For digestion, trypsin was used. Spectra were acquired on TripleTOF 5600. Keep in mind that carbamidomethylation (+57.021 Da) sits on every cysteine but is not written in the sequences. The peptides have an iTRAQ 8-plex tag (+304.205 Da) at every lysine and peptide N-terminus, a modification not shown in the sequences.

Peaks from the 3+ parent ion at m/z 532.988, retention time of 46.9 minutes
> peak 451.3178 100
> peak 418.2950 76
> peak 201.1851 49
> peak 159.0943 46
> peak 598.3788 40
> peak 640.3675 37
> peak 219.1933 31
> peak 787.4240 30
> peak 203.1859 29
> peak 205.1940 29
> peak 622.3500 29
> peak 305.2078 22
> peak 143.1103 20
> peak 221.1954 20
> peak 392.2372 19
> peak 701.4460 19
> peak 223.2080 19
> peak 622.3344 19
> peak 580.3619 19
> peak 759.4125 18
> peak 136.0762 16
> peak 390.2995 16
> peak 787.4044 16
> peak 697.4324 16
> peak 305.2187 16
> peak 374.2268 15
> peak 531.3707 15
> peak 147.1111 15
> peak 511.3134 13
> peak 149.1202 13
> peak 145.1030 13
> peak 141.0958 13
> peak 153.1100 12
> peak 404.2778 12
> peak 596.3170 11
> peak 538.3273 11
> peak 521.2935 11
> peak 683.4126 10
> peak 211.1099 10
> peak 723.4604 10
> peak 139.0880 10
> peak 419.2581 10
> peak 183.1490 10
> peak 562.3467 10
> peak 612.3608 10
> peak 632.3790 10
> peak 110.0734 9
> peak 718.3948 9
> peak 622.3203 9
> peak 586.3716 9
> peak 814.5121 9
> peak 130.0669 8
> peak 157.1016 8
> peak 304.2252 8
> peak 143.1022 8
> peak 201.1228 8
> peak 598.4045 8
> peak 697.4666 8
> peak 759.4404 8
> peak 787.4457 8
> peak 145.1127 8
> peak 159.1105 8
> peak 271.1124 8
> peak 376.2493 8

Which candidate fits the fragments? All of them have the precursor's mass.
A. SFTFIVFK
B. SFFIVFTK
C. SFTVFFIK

A, i.e. SFTFIVFK.

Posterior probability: 0.99
Assigned peaks:
392.2372 b1
451.3178 y1
511.3134 a2
521.2935 b2-H2O
598.3788 y2
612.3608 a3
622.3500 b3-H2O
640.3675 b3
697.4666 y3
787.4240 b4